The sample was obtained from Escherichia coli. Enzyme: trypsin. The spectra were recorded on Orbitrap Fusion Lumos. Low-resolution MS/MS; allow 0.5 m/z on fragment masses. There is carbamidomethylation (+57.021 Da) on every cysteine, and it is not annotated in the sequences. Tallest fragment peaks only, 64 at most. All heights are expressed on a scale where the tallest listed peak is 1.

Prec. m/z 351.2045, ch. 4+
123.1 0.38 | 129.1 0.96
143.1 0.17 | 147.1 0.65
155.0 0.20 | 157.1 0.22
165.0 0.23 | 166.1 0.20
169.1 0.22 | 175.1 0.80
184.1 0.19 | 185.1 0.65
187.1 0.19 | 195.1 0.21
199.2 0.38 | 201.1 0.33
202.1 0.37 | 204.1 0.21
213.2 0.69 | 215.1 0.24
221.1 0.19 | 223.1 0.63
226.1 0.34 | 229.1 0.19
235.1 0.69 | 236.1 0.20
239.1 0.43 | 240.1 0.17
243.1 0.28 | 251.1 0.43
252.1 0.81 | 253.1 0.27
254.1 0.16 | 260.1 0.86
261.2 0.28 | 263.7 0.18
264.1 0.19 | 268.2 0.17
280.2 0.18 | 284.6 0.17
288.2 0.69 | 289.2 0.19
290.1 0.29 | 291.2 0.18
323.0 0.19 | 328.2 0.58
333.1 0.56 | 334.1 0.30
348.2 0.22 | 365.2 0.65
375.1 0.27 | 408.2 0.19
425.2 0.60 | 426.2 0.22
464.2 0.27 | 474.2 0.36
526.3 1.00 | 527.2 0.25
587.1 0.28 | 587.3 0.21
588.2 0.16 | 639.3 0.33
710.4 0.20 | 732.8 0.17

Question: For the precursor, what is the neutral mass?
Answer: The value is 1400.789 Da, the product of (m/z − 1.00728) and 4.

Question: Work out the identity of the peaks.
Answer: y1 = 175.1, y2 = 288.2, y3 = 425.2, y4 = 526.3, y4^2 = 263.7, y5 = 639.3, y6 = 710.4, b4 = 464.2, y1-18 = 157.1, y3-17 = 408.2, b3-18 = 333.1, y3 iso1 = 426.2, y4 iso1 = 527.2

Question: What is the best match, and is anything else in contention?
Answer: VNHLVEALTHLR (secure)

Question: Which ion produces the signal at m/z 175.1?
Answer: mz=175.1; ion=y1; description=the last residue (R), charge 1+

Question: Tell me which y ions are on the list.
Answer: y1, y2, y3, y4, y5 and y6.